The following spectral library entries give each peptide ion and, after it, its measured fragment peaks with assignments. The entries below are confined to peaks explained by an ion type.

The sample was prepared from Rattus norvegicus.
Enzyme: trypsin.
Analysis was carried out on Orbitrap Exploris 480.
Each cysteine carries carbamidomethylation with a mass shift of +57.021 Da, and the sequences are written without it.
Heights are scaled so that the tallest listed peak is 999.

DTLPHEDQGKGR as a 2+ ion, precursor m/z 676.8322
mz: 175.119, int: 289, annotation: y1
mz: 189.087, int: 54, annotation: a2
mz: 217.082, int: 164, annotation: b2
mz: 232.140, int: 70, annotation: y2
mz: 312.155, int: 94, annotation: b3-H2O
mz: 463.726, int: 332, annotation: y8^2+
mz: 479.188, int: 55, annotation: internal-PHED
mz: 503.247, int: 51, annotation: y9-H2O^2+
mz: 512.251, int: 999, annotation: y9^2+
mz: 545.315, int: 140, annotation: y5
mz: 568.794, int: 47, annotation: y10^2+
mz: 569.296, int: 56, annotation: y10^2+ 13C
mz: 667.828, int: 44, annotation: parent-H2O^2+
mz: 789.384, int: 262, annotation: y7
mz: 926.444, int: 194, annotation: y8
mz: 1023.497, int: 548, annotation: y9
P(correct): 0.99